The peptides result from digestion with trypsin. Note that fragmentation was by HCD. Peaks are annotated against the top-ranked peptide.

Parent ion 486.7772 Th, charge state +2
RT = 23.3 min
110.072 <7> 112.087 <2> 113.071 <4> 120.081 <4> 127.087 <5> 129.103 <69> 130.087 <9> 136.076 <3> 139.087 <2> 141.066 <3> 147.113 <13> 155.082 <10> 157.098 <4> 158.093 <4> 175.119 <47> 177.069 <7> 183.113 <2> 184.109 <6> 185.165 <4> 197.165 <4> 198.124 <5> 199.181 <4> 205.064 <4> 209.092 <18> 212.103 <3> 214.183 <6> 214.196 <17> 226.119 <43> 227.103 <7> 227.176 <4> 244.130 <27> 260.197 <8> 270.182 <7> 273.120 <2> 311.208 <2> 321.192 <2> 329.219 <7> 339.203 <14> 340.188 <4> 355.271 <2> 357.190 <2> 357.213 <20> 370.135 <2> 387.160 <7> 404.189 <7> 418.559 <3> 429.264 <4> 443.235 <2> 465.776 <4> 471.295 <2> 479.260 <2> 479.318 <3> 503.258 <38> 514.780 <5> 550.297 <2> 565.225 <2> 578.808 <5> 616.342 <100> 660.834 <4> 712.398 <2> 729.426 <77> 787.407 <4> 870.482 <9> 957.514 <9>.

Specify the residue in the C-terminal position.
R, that is, arginine.

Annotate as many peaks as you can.
y1 +R 175.119, y3 +ND 404.189, y4 +V 503.258, y5 +I 616.342, y6 +I 729.426, y7^2 +K 429.264, b2 +DK 244.130, b3 +I 357.213, y1-NH3 158.093, y2-NH3 273.120, y3-NH3 387.160, y6-NH3 712.398, b2-H2O 226.119, b2-NH3 227.103, b3-H2O 339.203, b3-NH3 340.188, a3 329.219, internal II-CO 199.181, internal II 227.176, internal KII 355.271, Imm-R-NH3 112.087

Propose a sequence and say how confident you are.
DKIIVNDR 99%

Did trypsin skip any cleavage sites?
The sequence shows 1: after K2.